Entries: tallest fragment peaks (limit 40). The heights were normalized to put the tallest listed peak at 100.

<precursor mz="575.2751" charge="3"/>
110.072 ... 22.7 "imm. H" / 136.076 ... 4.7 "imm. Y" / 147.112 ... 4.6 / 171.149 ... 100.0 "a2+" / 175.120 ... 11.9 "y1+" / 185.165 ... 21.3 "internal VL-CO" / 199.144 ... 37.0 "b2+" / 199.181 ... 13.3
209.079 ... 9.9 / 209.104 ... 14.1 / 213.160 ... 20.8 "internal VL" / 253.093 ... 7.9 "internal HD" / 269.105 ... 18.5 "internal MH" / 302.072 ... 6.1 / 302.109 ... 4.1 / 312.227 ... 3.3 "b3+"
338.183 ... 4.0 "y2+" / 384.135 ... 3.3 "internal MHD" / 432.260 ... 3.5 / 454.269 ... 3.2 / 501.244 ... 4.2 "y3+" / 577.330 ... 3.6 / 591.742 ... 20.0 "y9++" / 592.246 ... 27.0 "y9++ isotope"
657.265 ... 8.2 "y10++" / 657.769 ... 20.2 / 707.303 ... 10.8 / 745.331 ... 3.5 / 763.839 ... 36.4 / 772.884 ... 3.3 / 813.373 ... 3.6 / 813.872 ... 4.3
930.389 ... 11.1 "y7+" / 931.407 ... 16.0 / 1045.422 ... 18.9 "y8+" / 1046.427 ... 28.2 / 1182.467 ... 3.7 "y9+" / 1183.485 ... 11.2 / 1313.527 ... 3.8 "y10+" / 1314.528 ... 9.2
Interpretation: VVLVMHDGENEYYR
Confidence: almost certain
Mass error: -0.0 ppm
Explained intensity: 63%
Bonds covered: 9 of 13
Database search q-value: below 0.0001

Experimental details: The sample: organism: Liquorilactobacillus hordei; strain: TMW 1.1822; material: whole culture cells; treatment: none (single culture); time: 10 hour; medium: water kefir medium. Digested with trypsin. The instrument in this experiment was Q Exactive HF; ions were fragmented by HCD.